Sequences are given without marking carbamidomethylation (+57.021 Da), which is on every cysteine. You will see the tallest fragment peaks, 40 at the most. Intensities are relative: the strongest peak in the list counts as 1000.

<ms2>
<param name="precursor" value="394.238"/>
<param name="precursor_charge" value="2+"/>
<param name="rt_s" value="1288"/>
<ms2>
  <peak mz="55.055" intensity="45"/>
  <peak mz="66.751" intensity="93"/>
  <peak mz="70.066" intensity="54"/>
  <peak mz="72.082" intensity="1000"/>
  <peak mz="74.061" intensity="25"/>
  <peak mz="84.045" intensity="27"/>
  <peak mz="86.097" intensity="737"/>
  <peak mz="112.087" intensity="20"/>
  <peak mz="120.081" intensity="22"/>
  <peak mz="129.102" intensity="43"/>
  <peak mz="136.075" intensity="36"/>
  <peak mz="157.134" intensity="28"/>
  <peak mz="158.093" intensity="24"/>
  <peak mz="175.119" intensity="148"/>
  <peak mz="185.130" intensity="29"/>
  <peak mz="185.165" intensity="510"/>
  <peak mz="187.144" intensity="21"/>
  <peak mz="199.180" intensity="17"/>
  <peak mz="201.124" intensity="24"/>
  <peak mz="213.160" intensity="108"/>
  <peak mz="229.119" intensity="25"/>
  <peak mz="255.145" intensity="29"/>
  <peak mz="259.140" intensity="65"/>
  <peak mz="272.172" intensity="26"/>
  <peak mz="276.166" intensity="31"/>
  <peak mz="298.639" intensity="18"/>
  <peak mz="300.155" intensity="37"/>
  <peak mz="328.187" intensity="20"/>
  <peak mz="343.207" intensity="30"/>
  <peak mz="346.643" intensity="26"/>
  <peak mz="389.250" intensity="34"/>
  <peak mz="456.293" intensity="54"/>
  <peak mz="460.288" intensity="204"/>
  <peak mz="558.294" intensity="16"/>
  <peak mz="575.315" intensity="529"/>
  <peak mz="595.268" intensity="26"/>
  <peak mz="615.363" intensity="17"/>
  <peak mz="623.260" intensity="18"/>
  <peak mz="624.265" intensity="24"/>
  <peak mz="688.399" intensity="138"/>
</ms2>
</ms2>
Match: VLDAITR
Confidence: 90%
Not ruled out: VIDAITR (prob. 10%)
Mass alone cannot separate the I and L versions.
Mods: none | Molecular formula: C34H62N10O11 | Monoisotopic mass: 786.4600 Da | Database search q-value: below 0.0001 | Measured neutral mass: 786.461 Da | Order not fixed by the main ion series: none
Annotation (first sequence): 72.08 [imm. V], 74.06 [imm. T], 86.10 [imm. L/I], 112.09 [imm. R-NH3], 157.13 [int. AI-CO], 158.09 [y1-NH3], 175.12 [y1], 185.13 [int. AI], 185.17 [a2], 201.12 [int. LD-CO], 213.16 [b2], 229.12 [int. LD], 259.14 [y2-NH3], 276.17 [y2], 300.16 [int. LDA], 328.19 [b3], 389.25 [y3], 460.29 [y4], 558.29 [y5-NH3], 575.32 [y5], 688.40 [y6]

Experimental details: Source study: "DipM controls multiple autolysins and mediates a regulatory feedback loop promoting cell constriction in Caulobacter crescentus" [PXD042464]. The sample derives from Caulobacter vibrioides. Experimental condition: strain: NA1000 derivative; material: cells; extract: anti-FLAG co-immunoprecipitation after formaldehyde crosslinking. Digestion protease: trypsin. The measurements used Q Exactive Plus as the mass spectrometer and HCD for fragmentation.